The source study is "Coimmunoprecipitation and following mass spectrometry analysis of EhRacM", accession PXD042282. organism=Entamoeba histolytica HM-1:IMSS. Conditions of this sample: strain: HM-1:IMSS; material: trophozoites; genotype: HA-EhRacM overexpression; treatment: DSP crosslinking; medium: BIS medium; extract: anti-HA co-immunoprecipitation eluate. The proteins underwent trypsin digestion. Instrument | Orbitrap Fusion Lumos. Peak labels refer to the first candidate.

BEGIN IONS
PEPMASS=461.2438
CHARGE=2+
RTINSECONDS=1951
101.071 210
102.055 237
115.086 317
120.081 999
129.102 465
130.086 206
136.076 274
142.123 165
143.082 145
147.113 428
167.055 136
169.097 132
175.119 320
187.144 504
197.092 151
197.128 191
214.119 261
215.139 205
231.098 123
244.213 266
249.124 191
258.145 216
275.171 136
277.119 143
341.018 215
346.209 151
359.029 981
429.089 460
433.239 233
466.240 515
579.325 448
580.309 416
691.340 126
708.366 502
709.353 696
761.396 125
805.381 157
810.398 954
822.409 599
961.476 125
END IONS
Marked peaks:
175.119 y1
466.240 y3
579.325 y4
708.366 y5
822.409 y6
214.119 b2
691.340 y5-NH3
805.381 y6-NH3
197.092 b2-NH3
101.071 Q immonium
102.055 E immonium
136.076 Y immonium
ID: VNELYQR (0.95)
Modifications: none; Elemental formula: C40H64N12O13; Precursor mass error: +1.6 ppm; Matched intensity: 29%; Backbone bonds with an ion: 5 of 6; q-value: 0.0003; From protein: Rhodanese domain-containing protein (EHI_175400, C4M3A7); Position in protein: 5-11; Organism: Entamoeba histolytica; Precursor neutral mass: 920.473 Da; Residues whose order the peaks leave open: Y5-Q6